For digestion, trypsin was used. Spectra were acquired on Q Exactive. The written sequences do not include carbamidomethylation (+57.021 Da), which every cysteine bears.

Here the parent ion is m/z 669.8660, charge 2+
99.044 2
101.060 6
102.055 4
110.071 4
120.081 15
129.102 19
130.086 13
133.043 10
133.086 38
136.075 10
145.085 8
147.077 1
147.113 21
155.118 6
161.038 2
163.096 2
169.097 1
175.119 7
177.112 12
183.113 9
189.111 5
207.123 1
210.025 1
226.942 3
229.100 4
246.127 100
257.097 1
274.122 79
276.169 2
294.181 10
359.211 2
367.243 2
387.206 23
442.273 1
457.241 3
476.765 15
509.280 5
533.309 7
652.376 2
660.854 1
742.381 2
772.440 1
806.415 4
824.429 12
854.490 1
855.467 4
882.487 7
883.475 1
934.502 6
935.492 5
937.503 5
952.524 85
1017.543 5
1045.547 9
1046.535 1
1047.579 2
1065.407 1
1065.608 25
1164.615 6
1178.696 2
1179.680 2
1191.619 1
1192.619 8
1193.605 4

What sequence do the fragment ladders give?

Precursor at m/z 669.8660 and 2+, hence neutral mass 1337.717 Da.

y series (read from the C-terminus; start 19.018, water plus a proton):
y1 147.113: +128.095 = K
y2 294.181: +147.068 = F
y3 457.241: +163.060 = Y
y5 742.381: +285.140 = tentatively E + R, or V + W, order unknown
y6 855.467: +113.086 = L/I
y7 952.524: +97.057 = P
y8 1065.608: +113.084 = L/I
y9 1178.696: +113.088 = L/I
Gap from the last y ion to MH+: 160.03 = C(+57.02)

b ladder from the N-terminus, baseline proton = 1.007:
b2 274.122: +273.115 = tentatively C(+57.02) + L/I, or S + W, order unknown
b3 387.206: +113.084 = L/I
b? 882.487: +495.281 = a gap, left open
b? 1045.547: +163.060 = Y
b? 1192.619: +147.072 = F
What remains between the final b ion and the whole peptide (MH+, less water)? 128.10 = K

These singly charged ions give only part of the sequence: CLLPL[gap 285.140]YFK. L stands for leucine or isoleucine, which have the same mass.

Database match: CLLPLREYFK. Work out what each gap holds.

- RE: calculated 285.144, observed 285.140
Peptide mass: 1337.717 Da (calculated).

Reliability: 0.99
Annotation:
  246.13 a2
  952.52 y7
  274.12 b2
  1065.61 y8
  387.21 b3
  147.11 y1
  129.10 y1-18
  476.77 y7^2+
  120.08 imm F
  130.09 y1-17
  133.04 a1
  294.18 y2
  136.08 imm Y
  1045.55 b8
  1192.62 b9
  533.31 y8^2+
  882.49 b7
  1164.62 a9
  934.50 y7-18
  935.49 y7-17
  102.06 imm E
  806.42 internal PLREYF
  855.47 y6
  457.24 y3
  359.21 a3
  1178.70 y9
  742.38 y5
  276.17 y2-18
  367.24 internal PLR
  660.85 p-18^2+
  854.49 a7